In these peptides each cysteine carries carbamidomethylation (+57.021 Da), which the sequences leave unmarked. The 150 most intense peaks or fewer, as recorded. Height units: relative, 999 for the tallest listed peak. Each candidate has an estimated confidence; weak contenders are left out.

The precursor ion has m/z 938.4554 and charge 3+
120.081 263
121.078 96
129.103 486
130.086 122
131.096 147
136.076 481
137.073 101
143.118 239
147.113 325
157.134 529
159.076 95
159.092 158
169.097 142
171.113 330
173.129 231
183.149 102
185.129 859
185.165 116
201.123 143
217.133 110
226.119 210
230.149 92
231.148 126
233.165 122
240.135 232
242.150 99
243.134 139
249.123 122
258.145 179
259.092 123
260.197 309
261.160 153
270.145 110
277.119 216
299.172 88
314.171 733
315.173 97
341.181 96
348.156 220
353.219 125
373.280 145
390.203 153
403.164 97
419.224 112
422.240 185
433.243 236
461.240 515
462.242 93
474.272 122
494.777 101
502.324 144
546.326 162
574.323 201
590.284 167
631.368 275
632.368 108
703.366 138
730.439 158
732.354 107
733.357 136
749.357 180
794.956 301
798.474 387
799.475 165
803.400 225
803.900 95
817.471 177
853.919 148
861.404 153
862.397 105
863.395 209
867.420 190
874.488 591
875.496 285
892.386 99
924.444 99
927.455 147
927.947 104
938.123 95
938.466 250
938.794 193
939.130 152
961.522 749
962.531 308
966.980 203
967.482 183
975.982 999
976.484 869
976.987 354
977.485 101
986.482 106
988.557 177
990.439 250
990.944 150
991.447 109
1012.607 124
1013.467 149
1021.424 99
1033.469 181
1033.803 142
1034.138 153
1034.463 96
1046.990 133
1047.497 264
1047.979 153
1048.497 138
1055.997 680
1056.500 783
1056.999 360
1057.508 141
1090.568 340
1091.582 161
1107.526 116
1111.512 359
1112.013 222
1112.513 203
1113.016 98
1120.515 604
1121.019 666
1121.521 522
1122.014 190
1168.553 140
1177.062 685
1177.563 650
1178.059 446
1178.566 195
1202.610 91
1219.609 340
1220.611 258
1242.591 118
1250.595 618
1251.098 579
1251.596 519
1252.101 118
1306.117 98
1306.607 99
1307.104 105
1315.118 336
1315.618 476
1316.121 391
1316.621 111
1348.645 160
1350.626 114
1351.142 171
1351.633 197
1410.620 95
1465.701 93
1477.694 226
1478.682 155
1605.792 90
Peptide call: LAEFLECPFTKEEEESGSVEEILK (very high)
PTMs: only the fixed ones | Precursor error: +2.8 ppm | Taxon: Arabidopsis thaliana | Observed mass: 2812.344 Da
Ion assignments: 120.081 imm(F) | 129.103 y1-H2O | 130.086 y1-NH3 | 147.113 y1 | 157.134 a2 | 185.129 b2 | 230.149 int. TK | 233.165 int. FL-CO | 240.135 int. KE-H2O | 243.134 int. LE | 249.123 int. FT | 258.145 int. KE | 259.092 int. EE | 260.197 y2 | 261.160 int. FL | 277.119 int. EF | 314.171 b3 | 315.173 b3 isotope | 348.156 int. AEF | 373.280 y3 | 390.203 int. EFL | 403.164 int. LEC | 433.243 a4 | 461.240 b4 | 462.242 b4 isotope | 474.272 int. PFTK | 502.324 y4 | 546.326 a5 | 574.323 b5 | 631.368 y5 | 632.368 y5 isotope | 703.366 b6 | 730.439 y6 | 732.354 int. PFTKEE | 733.357 b12++ | 803.400 y14++ | 803.900 y14++ isotope | 817.471 y7 | 853.919 y15++ | 863.395 b7 | 874.488 y8 | 875.496 y8 isotope | 927.455 y16++ | 927.947 y16++ isotope | 938.466 prec+++ | 938.794 prec+++ isotope | 939.130 prec+++ 2nd isotope | 961.522 y9 | 962.531 y9 isotope | 966.980 y17-H2O++ | 967.482 y17-H2O++ isotope | 975.982 y17++ | 976.484 y17++ isotope | 976.987 y17++ 2nd isotope | 977.485 y17++ 3rd isotope | 990.439 b17-NH3++ | 990.944 b17-NH3++ isotope | 991.447 b17-NH3++ 2nd isotope | 1046.990 y18-H2O++ | 1047.497 y18-H2O++ isotope | 1055.997 y18++ | 1056.500 y18++ isotope | 1056.999 y18++ 2nd isotope | 1057.508 y18++ 3rd isotope | 1090.568 y10 | 1091.582 y10 isotope | 1107.526 b9 | 1111.512 y19-H2O++ | 1112.013 y19-H2O++ isotope | 1112.513 y19-H2O++ 2nd isotope | 1113.016 y19-H2O++ 3rd isotope | 1120.515 y19++ | 1121.019 y19++ isotope | 1121.521 y19++ 2nd isotope | 1122.014 y19++ 3rd isotope | 1168.553 y20-NH3++ | 1177.062 y20++ | 1177.563 y20++ isotope | 1178.059 y20++ 2nd isotope | 1178.566 y20++ 3rd isotope | 1219.609 y11 | 1220.611 y11 isotope | 1250.595 y21++ | 1251.098 y21++ isotope | 1251.596 y21++ 2nd isotope | 1252.101 y21++ 3rd isotope | 1306.117 y22-H2O++ | 1306.607 y22-H2O++ isotope | 1307.104 y22-H2O++ 2nd isotope | 1315.118 y22++ | 1315.618 y22++ isotope | 1316.121 y22++ 2nd isotope | 1316.621 y22++ 3rd isotope | 1348.645 y12 | 1350.626 y23++ | 1351.142 y23++ isotope | 1351.633 y23++ 2nd isotope | 1465.701 b12 | 1477.694 y13 | 1478.682 y13 isotope | 1605.792 y14

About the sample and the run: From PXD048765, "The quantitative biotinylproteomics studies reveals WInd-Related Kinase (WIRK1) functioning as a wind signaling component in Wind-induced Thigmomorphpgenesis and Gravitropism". The material is from Arabidopsis thaliana. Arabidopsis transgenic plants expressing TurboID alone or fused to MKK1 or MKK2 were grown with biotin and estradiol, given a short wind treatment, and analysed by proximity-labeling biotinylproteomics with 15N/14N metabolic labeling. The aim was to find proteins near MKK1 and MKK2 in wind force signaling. Sample details: material: aerial parts; treatment: wind 4 m/s for 5 min; genotype: MKK1-TurboID transgenic. Instrument | Orbitrap Fusion Lumos.